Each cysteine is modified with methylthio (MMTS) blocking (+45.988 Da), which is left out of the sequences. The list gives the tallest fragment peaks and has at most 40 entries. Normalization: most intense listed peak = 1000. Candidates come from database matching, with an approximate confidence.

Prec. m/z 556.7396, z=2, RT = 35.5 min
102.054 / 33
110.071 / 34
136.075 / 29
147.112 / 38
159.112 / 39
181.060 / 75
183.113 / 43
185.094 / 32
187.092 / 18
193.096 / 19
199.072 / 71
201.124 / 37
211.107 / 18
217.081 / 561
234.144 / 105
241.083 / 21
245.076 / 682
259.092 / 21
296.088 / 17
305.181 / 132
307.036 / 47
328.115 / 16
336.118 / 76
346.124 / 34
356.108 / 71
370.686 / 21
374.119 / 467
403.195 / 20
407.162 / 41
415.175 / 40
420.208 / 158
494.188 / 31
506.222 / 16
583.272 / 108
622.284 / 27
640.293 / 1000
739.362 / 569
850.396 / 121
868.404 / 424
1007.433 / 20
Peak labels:
102.054: immonium E
136.075: immonium Y
147.112: y1
217.081: a2
234.144: y2
241.083: EE-H2O internal
245.076: b2
259.092: EE internal
305.181: y3
336.118: GYD internal
346.124: a3
356.108: b3-H2O
374.119: b3
420.208: y4
583.272: y5
622.284: y6-H2O
640.293: y6
739.362: y7
850.396: y8-H2O
868.404: y8
Rank 1: DEEVGYDASK
Confidence: 99%
Other contenders: none in contention
Modifications: none
Explained intensity: 88%
Bond coverage: 8 of 9
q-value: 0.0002
Neutral mass: 1111.465 Da

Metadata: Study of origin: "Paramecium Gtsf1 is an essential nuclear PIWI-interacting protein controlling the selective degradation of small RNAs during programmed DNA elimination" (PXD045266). Species of origin: Paramecium triaurelia. The sample: strain: 51; material: whole cells; time: about 1.5 h before onset of autogamy; extract: anti-FLAG immunoprecipitation. Protein cleavage by trypsin. Acquired on LTQ Orbitrap Elite.